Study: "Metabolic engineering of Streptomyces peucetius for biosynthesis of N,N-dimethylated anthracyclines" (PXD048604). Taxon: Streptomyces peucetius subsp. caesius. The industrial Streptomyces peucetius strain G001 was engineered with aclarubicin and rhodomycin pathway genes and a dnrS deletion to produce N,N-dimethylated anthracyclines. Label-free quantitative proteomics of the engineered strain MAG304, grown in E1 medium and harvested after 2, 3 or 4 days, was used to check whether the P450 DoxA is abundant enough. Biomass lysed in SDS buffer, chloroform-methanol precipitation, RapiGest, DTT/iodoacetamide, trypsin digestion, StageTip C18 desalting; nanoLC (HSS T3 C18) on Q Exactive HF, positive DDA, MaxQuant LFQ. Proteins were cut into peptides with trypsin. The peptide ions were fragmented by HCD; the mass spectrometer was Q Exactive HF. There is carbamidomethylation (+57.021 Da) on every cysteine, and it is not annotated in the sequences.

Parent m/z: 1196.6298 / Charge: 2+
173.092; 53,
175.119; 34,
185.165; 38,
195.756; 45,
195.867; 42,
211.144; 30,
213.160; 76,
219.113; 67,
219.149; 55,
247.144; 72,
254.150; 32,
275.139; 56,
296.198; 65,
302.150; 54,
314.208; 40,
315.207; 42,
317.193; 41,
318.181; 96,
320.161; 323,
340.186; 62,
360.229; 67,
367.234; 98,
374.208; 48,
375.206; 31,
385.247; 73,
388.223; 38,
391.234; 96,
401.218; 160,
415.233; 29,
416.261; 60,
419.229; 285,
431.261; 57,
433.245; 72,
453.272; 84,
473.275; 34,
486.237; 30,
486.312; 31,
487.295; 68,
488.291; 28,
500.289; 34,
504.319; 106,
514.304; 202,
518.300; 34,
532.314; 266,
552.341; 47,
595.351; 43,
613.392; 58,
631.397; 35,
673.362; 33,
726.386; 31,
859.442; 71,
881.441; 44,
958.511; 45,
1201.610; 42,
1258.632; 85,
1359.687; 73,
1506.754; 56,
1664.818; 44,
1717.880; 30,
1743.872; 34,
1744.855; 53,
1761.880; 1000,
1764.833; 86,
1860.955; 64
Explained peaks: 175.119 [y1 +R] | 317.193 [y3 +AA] | 416.261 [y4 +V] | 673.362 [y6 +QE] | 859.442 [y7 +W] | 958.511 [y8 +V] | 1201.610 [y10 +GW] | 1258.632 [y11 +G] | 1359.687 [y12 +T] | 1506.754 [y13 +F] | 1664.818 [y15 +GT] | 1761.880 [y16 +P] | 881.441 [y16++] | 1860.955 [y17 +V] | 173.092 [b2 +TA] | 320.161 [b3 +F] | 419.229 [b4 +V] | 532.314 [b5 +L] | 1743.872 [y16-H2O] | 1744.855 [y16-NH3] | 302.150 [b3-H2O] | 401.218 [b4-H2O] | 514.304 [b5-H2O] | 391.234 [a4] | 504.319 [a5] | 185.165 [internal VL-CO] | 213.160 [internal VL] | 219.113 [internal AF] | 219.149 [internal FV-CO] | 247.144 [internal FV] | 254.150 [internal VPG] | 318.181 [internal AFV] | 360.229 [internal FVL] | 367.234 [internal LVPG]
Proposed sequence: TAFVLVPGTFTGGWVWQEVAAR
Reliability: 0.99
Next best: none close
Formula: C114H166N28O29
Bond coverage: 16 of 21
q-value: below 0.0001